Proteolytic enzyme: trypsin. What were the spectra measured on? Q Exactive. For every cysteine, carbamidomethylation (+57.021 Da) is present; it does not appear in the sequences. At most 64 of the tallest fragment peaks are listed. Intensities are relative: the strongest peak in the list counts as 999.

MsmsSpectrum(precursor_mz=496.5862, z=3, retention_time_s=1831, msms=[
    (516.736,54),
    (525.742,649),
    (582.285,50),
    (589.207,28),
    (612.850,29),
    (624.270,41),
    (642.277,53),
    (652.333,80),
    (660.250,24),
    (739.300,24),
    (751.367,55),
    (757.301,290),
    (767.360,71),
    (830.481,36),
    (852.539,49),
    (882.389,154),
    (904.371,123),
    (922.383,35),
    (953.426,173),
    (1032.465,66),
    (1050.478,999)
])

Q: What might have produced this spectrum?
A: NLPIPADDKDDFK (confidence 99%)

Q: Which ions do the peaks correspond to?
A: 1050.48: y9; 525.74: y9²⁺; 953.43: y8; 882.39: y7; 652.33: y5; 767.36: y6; 1032.47: y9-H2O; 516.74: y9-H2O²⁺; 642.28: int PADDKD; 582.29: y10²⁺

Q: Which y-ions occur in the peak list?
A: y5, y6, y7, y8, y9 and y10.

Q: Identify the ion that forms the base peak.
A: That peak, m/z 1050.478, is y9: the last 9 residues (PADDKDDFK), charge 1+.

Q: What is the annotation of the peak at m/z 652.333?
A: m/z 652.333 corresponds to y5, i.e. the last 5 residues (KDDFK), charge 1+.